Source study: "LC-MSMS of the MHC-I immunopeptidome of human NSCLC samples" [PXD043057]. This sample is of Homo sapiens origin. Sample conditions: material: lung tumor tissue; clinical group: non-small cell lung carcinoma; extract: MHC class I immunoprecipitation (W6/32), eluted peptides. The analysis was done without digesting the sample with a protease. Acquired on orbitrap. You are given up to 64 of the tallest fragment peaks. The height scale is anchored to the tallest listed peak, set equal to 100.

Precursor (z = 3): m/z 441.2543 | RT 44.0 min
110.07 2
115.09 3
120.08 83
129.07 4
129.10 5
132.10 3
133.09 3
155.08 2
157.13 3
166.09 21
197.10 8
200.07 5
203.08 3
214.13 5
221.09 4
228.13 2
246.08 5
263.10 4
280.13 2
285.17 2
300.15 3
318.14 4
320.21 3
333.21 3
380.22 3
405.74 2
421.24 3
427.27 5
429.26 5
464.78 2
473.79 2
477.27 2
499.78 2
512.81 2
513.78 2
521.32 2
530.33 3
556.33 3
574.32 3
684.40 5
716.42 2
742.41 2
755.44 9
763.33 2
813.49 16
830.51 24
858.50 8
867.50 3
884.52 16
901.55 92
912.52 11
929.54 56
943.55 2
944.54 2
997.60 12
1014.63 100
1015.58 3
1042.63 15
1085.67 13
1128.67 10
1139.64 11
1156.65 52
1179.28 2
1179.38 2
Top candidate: GRFGRKGVAINF
Match confidence: very high
Mods: none; Chemical formula: C60H96N20O14; Theoretical neutral mass: 1320.7415 Da; Bonds covered: 7 of 11; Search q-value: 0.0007; Protein: Eukaryotic initiation factor 4A-II (EIF4A2, Q14240); Position in protein: 365-376; Protein's organism: Homo sapiens; Observed mass: 1320.741 Da; Order not shown by the fragments: G1-R2, F3-R5, K6-G7
Fragment matches: y1 166.09, y2 280.13, b2 214.13, b5 574.32, b7 2+ 380.22, b8 858.50, b9 929.54, b10 1042.63, y2-NH3 263.10, y9-NH3 944.54, b2-NH3 197.10, b6-H2O 684.40, b7-NH3 742.41, b8-NH3 2+ 421.24, b9-NH3 912.52, b10-H2O 2+ 512.81, b11-NH3 1139.64, a3 333.21, a8 830.51, a9 901.55, a10 1014.63, int. IN 228.13, Imm-F 120.08